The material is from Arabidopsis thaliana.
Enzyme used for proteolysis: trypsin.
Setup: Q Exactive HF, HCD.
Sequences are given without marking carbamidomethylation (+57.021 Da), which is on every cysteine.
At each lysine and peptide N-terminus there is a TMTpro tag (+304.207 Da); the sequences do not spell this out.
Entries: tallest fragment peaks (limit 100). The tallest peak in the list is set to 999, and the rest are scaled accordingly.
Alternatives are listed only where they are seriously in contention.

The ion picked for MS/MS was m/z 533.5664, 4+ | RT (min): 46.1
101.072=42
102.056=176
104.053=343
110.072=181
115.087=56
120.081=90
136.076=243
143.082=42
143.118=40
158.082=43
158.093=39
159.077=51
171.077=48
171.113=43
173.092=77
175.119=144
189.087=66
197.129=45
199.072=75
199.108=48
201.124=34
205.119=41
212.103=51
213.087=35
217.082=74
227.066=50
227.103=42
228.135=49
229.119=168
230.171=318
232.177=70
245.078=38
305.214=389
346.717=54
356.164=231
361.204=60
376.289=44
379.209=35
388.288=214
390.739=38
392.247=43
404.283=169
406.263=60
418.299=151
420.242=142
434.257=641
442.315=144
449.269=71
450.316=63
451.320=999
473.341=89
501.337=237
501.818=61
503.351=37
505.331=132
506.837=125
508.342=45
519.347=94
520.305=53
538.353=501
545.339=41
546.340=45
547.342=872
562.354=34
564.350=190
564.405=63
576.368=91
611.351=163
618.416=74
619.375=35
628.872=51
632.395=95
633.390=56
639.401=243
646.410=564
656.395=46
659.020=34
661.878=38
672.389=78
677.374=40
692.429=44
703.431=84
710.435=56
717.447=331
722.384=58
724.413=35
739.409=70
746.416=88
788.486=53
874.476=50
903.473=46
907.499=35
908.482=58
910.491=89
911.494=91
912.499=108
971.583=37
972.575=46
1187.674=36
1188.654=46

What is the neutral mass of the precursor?
From (m/z − 1.00728) × 4 we get 2130.236 Da.

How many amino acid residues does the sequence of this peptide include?
11 residues.

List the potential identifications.
ELVAASEDEKK (confidence 99%)

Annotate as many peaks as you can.
imm(E): 102.06
whole tag: 305.21
a1: 406.26
b1: 434.26
y2(2+): 442.32
y1: 451.32
y3(2+): 506.84
a2: 519.35
b2: 547.34
y4(2+): 564.35
a3: 618.42
y5(2+): 628.87
b3: 646.41
y6(2+): 672.39
b4: 717.45
b5: 788.49

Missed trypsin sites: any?
The enzyme failed to cut after K10, giving a count of 1.

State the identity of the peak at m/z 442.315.
m/z 442.315: y2(2+), the last 2 residues (KK), charge 2+.

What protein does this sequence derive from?
Protein disulfide-isomerase like 2-1 (PDIL2-1, O22263), residues 275 to 285; it is shared, with other genes numbering 3.